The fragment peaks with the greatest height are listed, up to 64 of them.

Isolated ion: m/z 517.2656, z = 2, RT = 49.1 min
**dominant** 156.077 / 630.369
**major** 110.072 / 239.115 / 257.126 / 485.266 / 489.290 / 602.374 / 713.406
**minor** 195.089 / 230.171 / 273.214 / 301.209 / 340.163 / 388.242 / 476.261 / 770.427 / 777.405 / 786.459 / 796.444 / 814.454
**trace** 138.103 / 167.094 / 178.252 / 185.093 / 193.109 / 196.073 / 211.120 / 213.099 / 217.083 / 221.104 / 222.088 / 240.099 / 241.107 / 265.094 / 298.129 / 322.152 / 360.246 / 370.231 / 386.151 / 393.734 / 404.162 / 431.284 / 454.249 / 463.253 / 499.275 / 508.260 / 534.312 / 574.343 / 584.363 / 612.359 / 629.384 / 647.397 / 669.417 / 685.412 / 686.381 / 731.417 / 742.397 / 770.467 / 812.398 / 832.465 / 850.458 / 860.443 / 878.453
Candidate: (+229.16)-ASEIM(+15.99)TH
Confidence: 0.98
Modified residues: a TMT 6/10/11-plex tag on the N-terminus and oxidation on M5
Theoretical neutral mass: 1032.5113 Da
Intensity explained: 81%
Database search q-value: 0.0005
From protein: Putative signal transduction protein with CBS domains (Dhaf_1032, B8FZL8)
Residues: 93-99
Species: Desulfitobacterium hafniense
Specificity: one end was not made by the enzyme
Order not fixed by the main ion series: E3-I4
Assigned peaks: 110.072 -> H immonium, 156.077 -> y1, 217.083 -> int(SE), 230.171 -> whole tag, 239.115 -> y2-18, 257.126 -> y2, 273.214 -> a1, 301.209 -> b1, 340.163 -> y3-64, 360.246 -> a2, 370.231 -> b2-18, 386.151 -> y3-18, 388.242 -> b2, 404.162 -> y3, 485.266 -> precursor-64(2+), 489.290 -> a3, 499.275 -> b3-18, 508.260 -> precursor-18(2+), 602.374 -> a4, 612.359 -> b4-18, 630.369 -> b4, 713.406 -> b5-64, 777.405 -> b5, 814.454 -> b6-64, 850.458 -> a6, 860.443 -> b6-18, 878.453 -> b6

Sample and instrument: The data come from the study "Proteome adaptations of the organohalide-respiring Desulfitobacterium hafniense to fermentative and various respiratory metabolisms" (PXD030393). In terms of species, the sample is from Desulfitobacterium hafniense DCB-2. Desulfitobacterium hafniense strain DCB-2 was grown in six conditions (pyruvate fermentation and five respiratory combinations of electron donors: pyruvate, lactate, H2; and acceptors: fumarate, the organohalide 3-chloro-4-hydroxyphenylacetate) to identify proteins linked to each energy metabolism. Triplicate cultures (18 samples) were split over two TMT10plex sets with a pooled bridge channel, each set fractionated into 12 OFF-Gel fractions. Experimental condition: strain: DCB-2; material: cells; extract: OFF-Gel peptide fraction; fraction: 05. Proteins were cut into peptides with trypsin. Spectra were acquired by HCD fragmentation; the instrument was Orbitrap Fusion Lumos.